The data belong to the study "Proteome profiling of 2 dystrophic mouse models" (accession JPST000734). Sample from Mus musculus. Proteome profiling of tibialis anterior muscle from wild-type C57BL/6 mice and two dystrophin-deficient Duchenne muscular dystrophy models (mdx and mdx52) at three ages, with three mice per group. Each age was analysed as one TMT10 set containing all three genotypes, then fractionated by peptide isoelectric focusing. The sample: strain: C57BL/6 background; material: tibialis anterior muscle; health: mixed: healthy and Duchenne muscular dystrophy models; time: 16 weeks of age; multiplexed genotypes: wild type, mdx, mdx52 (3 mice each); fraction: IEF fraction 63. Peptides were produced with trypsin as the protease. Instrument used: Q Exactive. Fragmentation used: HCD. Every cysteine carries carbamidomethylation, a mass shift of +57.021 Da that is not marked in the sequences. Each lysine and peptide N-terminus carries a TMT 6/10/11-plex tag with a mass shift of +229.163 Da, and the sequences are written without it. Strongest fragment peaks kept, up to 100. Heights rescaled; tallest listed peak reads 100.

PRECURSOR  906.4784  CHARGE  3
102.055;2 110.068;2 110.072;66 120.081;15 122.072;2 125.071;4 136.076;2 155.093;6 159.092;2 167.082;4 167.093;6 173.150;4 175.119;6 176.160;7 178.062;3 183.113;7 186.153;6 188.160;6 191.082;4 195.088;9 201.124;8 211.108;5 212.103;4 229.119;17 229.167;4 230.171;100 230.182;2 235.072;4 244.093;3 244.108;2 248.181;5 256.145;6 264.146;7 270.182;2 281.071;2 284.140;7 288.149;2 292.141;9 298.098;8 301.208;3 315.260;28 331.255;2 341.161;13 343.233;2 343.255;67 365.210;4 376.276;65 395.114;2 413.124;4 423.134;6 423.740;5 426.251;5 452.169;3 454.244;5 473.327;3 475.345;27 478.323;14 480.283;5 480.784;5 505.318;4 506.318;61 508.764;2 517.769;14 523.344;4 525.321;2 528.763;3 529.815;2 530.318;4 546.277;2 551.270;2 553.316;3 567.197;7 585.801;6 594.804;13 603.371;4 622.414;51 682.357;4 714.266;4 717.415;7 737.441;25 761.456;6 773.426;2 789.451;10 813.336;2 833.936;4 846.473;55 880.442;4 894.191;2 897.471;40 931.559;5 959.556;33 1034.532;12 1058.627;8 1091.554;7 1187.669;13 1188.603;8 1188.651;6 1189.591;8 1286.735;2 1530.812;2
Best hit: LYPWGIVEVENPGHCDFVK
Est. probability: 99%
Modified residues: only the fixed ones
Formula: C121[13C]8H191N27[15N]2O33S
Monoisotopic mass: 2716.4089 Da
Explained intensity: 84%
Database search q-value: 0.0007
From protein: Septin-4 (Septin4, P28661)
Measured neutral mass: 2716.413 Da
Order not fixed by the main ion series: E10-N11
Identified fragments: 102.055 E immonium; 110.072 H immonium; 120.081 F immonium; 136.076 Y immonium; 159.092 W immonium; 167.093 internal GH-CO; 195.088 internal GH; 201.124 internal VE-CO; 211.108 internal VE-H2O; 212.103 internal NP; 229.119 internal VE; 230.171 intact tag; 244.093 internal EN; 244.108 internal WG; 256.145 internal PW-CO; 270.182 internal GIV; 284.140 internal PW; 292.141 internal PGH; 298.098 internal HC; 315.260 a1; 341.161 internal PWG; 343.255 b1; 376.276 y1; 413.124 internal HCD; 423.134 internal CDF; 452.169 internal PGHC; 454.244 internal PWGI; 475.345 y2; 478.323 a2; 506.318 b2; 508.764 y6-H2O^2; 517.769 y6^2; 546.277 y7^2; 553.316 internal PWGIV; 567.197 internal PGHCD; 585.801 y8-H2O^2; 594.804 y8^2; 603.371 b3; 622.414 y3; 682.357 internal PWGIVE; 714.266 internal PGHCDF; 737.441 y4; 761.456 a4; 789.451 b4; 846.473 b5; 880.442 y5-NH3; 897.471 y5; 931.559 a6; 959.556 b6; 1034.532 y6; 1058.627 b7; 1091.554 y7; 1187.669 b8; 1188.603 y8; 1286.735 b9